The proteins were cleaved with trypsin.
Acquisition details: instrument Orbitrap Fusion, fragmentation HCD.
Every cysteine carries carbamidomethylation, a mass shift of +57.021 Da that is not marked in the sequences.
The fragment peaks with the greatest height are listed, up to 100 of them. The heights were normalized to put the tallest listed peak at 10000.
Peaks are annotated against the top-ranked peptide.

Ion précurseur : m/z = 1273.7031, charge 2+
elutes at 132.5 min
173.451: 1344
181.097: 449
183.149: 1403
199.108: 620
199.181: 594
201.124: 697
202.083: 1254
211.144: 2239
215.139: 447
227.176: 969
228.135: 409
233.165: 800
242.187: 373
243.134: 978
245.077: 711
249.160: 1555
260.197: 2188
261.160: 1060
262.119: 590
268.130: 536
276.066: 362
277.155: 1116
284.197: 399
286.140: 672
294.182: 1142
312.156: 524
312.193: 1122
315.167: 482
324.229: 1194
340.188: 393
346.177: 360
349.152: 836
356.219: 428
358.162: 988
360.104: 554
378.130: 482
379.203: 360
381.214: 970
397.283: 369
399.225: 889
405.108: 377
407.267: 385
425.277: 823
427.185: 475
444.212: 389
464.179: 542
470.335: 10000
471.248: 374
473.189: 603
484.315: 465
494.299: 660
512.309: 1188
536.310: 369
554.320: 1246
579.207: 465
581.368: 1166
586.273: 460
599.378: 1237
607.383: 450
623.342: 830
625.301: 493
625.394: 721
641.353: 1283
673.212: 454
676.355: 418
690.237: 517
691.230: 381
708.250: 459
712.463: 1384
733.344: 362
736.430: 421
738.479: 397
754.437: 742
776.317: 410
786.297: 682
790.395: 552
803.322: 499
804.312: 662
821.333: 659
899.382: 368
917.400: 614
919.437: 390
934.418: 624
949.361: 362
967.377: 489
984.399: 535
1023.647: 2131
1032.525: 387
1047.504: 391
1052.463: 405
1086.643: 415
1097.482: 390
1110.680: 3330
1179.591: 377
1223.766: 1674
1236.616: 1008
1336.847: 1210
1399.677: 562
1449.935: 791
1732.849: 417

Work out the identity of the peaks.
- 260.197: y2
- 470.335: y4
- 599.378: y5
- 712.463: y6
- 1023.647: y9
- 1110.680: y10
- 1223.766: y11
- 1336.847: y12
- 1449.935: y13
- 277.155: b2
- 625.301: b5
- 984.399: b8
- 1097.482: b9
- 242.187: y2-H2O
- 581.368: y5-H2O
- 346.177: b3-H2O
- 967.377: b8-NH3
- 249.160: a2
- 268.130: SPT-H2O internal
- 286.140: SPT internal
- 294.182: PTI-H2O internal
- 312.193: PTI internal
- 315.167: LSN internal
- 324.229: PII internal
- 340.188: LEP internal
- 349.152: SNF internal
- 356.219: ELL internal
- 358.162: DEL internal
- 360.104: DDE internal
- 378.130: FDD internal
- 399.225: ISPT internal
- 425.277: PTIL internal
- 464.179: SNFD internal
- 471.248: DELL internal
- 473.189: DDEL internal
- 554.320: PTILE internal

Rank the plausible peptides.
YLSNFDDELLLISPTILEPIIK (99%)

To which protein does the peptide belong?
UPF0371 protein FN1121 (FN1121, Q8REI1), residues 402 to 423.

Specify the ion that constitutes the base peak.
At m/z 470.335: y4, corresponding to the last 4 residues (PIIK), charge 1+.

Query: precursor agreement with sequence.
The m/z calculates to 1273.7038, so the error is -0.6 ppm.